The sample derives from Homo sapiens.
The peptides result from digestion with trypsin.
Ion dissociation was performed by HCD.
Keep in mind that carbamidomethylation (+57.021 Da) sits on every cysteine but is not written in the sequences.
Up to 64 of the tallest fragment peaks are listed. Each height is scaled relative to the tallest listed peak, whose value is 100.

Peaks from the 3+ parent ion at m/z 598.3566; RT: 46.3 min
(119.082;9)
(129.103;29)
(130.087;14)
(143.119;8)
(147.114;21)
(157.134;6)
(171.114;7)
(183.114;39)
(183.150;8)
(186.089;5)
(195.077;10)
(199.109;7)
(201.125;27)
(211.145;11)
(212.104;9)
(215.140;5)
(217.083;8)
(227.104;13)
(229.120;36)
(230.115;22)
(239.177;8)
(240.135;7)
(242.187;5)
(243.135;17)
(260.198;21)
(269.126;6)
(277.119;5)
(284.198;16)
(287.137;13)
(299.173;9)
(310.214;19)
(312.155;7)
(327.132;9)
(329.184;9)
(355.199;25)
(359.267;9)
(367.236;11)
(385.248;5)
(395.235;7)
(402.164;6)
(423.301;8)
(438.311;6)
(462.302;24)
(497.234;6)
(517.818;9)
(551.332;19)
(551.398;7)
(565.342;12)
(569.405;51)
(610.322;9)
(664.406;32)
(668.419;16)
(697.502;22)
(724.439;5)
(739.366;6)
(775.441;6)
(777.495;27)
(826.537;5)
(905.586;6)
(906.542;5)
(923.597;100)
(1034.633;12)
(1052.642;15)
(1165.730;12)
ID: LDTQGLLQ(+0.98)PEKPIVLK
Confidence in the match: near certain
Modified residues: deamidation on Q8; Molecular formula: C82H141N19O25; Monoisotopic mass: 1792.0346 Da; Precursor error: +7.4 ppm; Matched intensity: 79%; Protein match: Cytochrome P450 3A5 (CYP3A5, P20815); Measured neutral mass: 1792.048 Da; Stretches of unproven order: L1-D2, T3-Q4, G5-L6, P12-I13
Fragment matches:
- 923.597: y_8
- 569.405: y_5
- 229.120: b_2
- 664.406: int PEKPIV
- 129.103: y_1-H2O
- 201.125: a_2
- 355.199: int PEK
- 462.302: y_8++
- 230.115: int TQ
- 697.502: y_6
- 260.198: y_2
- 147.114: y_1
- 310.214: int PIV
- 243.135: int LQ(+0.98)
- 668.419: y_12++
- 284.198: int GLL
- 1052.642: y_9
- 130.087: y_1-NH3
- 227.104: int Q(+0.98)P
- 287.137: int TQG
- 565.342: int PEKPI
- 1165.730: y_10
- 1034.633: y_9-H2O
- 211.145: int PI
- 359.267: y_3
- 517.818: y_9-H2O++
- 299.173: int QGL
- 610.322: b_6-H2O
- 212.104: int TQ-H2O
- 217.083: int DT
- 423.301: int PIVL
- 183.150: int PI-CO
- 143.119: int GL-CO
- 171.114: int GL
- 312.155: b_3-H2O
- 199.109: int Q(+0.98)P-CO
- 402.164: int DTQG
- 497.234: b_5-H2O
- 269.126: int TQG-H2O
- 905.586: y_8-H2O
- 438.311: int KPIV
- 215.140: int LQ(+0.98)-CO
- 242.187: y_2-H2O
- 826.537: y_7
- 186.089: int QG